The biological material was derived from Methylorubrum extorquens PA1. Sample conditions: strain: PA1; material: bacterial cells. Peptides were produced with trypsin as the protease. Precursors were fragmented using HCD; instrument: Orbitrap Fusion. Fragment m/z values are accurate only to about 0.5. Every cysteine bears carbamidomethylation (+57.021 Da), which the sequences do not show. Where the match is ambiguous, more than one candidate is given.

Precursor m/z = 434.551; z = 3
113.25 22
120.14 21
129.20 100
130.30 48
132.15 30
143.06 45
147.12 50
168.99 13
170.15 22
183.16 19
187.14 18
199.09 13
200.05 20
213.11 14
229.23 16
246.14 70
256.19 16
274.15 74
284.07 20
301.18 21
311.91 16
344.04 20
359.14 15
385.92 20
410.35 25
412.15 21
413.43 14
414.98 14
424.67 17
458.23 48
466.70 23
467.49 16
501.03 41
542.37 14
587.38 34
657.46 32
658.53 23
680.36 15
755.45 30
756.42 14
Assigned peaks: 129.20: y(1)-H2O+, 147.12: y(1)+, 229.23: y(2)-NH3+, 246.14: y(2)+, 274.15: a(2)+, 284.07: b(2)-H2O+, 359.14: b(6)++, 385.92: y(7)++, 458.23: y(4)+, 501.03: y(9)++, 657.46: y(6)+
Peptide call: DWDDLAKPDVK [high, 99%]
Elemental formula: C58H88N14O20
Intensity explained: 44%
Backbone bonds with an ion: 7 of 10
Measured neutral mass: 1300.631 Da